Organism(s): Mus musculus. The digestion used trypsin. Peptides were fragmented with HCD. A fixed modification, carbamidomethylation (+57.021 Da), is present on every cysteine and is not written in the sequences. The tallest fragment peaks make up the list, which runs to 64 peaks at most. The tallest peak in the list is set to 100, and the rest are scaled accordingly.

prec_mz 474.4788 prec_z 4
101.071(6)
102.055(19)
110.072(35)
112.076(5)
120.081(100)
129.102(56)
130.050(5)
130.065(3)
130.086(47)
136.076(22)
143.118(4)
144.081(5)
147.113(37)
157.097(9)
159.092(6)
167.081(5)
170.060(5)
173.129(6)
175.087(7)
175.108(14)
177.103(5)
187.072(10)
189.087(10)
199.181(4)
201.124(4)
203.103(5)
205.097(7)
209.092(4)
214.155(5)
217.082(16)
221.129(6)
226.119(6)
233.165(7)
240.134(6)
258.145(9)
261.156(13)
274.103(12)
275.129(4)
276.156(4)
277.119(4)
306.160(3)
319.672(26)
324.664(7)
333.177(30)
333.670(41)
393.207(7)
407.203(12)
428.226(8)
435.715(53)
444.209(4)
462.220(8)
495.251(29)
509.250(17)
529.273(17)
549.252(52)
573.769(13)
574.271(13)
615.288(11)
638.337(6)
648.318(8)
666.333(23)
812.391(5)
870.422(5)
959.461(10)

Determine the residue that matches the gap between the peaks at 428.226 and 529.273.
For a gap of 101.047, the match is threonine (T), with residue mass 101.048.

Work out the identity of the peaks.
102.055 = imm. E, 110.072 = imm. H, 120.081 = imm. F, 129.102 = y1-H2O, 130.086 = y1-NH3, 147.113 = y1, 173.129 = internal TV-CO, 177.103 = internal FG-CO, 187.072 = internal EG, 189.087 = internal SE-CO, 201.124 = internal TV, 205.097 = internal FG, 217.082 = internal SE, 258.145 = y2-H2O, 274.103 = internal SEG, 275.129 = y5++, 276.156 = y2, 277.119 = internal FE, 324.664 = y6++, 333.177 = y3, 333.670 = b6++, 407.203 = b7++, 428.226 = b4, 435.715 = b8++, 444.209 = y4-H2O, 462.220 = y4, 509.250 = b9++, 529.273 = b5, 549.252 = y5, 573.769 = b10++, 574.271 = b10++ isotope, 615.288 = y11++, 638.337 = a6, 648.318 = y6, 666.333 = b6, 870.422 = b8

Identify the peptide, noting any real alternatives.
- RAAETHFGFETVSEGEK (confidence 99%)

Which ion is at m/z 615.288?
Peak m/z 615.288 -> y11++: the last 11 residues (FGFETVSEGEK), charge 2+.